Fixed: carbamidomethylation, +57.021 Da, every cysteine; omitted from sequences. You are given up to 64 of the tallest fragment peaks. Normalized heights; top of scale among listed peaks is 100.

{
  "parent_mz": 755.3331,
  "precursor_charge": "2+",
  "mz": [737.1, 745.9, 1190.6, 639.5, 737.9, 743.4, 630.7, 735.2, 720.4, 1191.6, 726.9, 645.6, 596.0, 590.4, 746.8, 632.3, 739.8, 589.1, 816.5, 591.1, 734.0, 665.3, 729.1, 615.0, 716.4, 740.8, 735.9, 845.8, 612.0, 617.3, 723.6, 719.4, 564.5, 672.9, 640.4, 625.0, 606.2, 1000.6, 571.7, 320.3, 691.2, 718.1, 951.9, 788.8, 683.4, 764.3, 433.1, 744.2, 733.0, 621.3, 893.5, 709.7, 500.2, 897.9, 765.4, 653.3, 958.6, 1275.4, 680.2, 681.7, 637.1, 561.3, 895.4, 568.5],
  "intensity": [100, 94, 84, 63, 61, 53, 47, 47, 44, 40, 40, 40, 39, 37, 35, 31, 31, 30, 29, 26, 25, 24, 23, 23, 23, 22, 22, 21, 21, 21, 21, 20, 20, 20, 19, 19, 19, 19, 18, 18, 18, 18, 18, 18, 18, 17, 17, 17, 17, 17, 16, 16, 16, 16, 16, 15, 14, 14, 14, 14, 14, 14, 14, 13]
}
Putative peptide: M[Oxidation]GDPSLEVTEEMR (99%)
Modifications: oxidation on M1
Elemental formula: C60H100N16O25S2
Bonds covered: 5 of 12
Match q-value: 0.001
Organism: Ceratopteris richardii
Precursor neutral mass: 1508.652 Da
Fragment assignments: 665.3 y5, 764.3 y6, 893.5 y7, 1190.6 y10, 596.0 y10++, 653.3 y11++, 320.3 b3, 617.3 b6, 1191.6 y10 iso1

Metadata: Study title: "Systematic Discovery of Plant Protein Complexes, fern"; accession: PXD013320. Species sampled: Ceratopteris richardii. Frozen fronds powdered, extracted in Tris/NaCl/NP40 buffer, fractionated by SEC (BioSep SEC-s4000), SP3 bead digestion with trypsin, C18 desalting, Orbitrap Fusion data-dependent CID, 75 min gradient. Conditions of this sample: run type: fraction series; material: frond extract; extract: native extract, size exclusion chromatography. Protease for the digest: trypsin. Recorded on Orbitrap Fusion. Fragment tolerance: 0.5 m/z.